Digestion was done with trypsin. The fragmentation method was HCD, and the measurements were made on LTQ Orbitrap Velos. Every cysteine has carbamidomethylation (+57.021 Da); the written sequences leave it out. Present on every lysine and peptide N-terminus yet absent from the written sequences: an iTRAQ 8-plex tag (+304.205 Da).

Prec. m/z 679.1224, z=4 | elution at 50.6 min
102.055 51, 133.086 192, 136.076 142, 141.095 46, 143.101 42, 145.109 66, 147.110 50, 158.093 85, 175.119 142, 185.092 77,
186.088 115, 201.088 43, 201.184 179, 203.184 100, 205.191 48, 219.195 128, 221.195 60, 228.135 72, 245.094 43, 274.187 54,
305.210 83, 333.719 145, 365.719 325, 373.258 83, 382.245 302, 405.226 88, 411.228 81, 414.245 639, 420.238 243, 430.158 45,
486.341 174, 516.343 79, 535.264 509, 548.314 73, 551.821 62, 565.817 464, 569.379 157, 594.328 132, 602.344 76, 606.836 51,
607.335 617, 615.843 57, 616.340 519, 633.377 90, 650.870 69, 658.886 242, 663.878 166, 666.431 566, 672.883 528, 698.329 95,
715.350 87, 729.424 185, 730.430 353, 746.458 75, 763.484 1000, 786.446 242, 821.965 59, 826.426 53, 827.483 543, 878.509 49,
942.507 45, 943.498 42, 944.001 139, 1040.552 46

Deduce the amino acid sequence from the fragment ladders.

The precursor's neutral mass is 2712.460 Da, given m/z 679.1224 and charge 4+.

Take water plus a proton (19.018) as the start and read the y series from the C-terminus:
y1 175.119: +156.101 = R
y2 274.187: +99.068 = V
y3 373.258: +99.071 = V
y4 486.341: +113.083 = L/I
y5 633.377: +147.036 = M(+15.99)
y6 730.430: +97.053 = P
y7 827.483: +97.053 = P
y8 942.507: +115.024 = D
Spacing between the final y ion and MH+: 1770.96 = an open gap

b-ion series, N-terminus onward, starting at 1.007 (a proton):
b1 420.238: +419.231 = D with the terminal +304.21
b2 535.264: +115.026 = D
b3 698.329: +163.065 = Y

The complement of y 942.507 lies 1073.64 from b 698.329: an open gap

Together the steps give DDY{1073.64}DPPM[+15.9949]LVVR, with each open stretch written as its mass. I and L are not distinguished.

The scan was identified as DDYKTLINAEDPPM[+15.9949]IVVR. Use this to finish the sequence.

K[+304.2054]TLINAE weighs 1073.639, for the gap of 1073.64.
Whole peptide: calculated 2712.462 Da, measured 2712.460.

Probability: 99%
Matched peaks: y(7)-64 763.484, y(7)(2+) 414.245, b(5)-18(2+) 607.335, y(6)-64 666.431, y(7) 827.483, b(6)(2+) 672.883, b(5)(2+) 616.340, b(2) 535.264, b(4)(2+) 565.817, y(6) 730.430, y(6)(2+) 365.719, y(7)-64(2+) 382.245, b(1) 420.238, b(8)(2+) 786.446, b(7)(2+) 729.424, y(4) 486.341, b(6)-18(2+) 663.878, y(5)-64 569.379, y(6)-64(2+) 333.719, y(1) 175.119, imm(Y) 136.076, b(11)(2+) 944.001, int NA 186.088, b(3) 698.329, y(5) 633.377, y(1)-17 158.093, y(3) 373.258, cleaved tag 305.210, int IN 228.135, b(9)(2+) 821.965, y(2) 274.187, imm(E) 102.055, y(8)-64 878.509, y(8) 942.507, int NAED 430.158, int PM[+15.9949] 245.094, int AE 201.088, y(8) isotope 943.498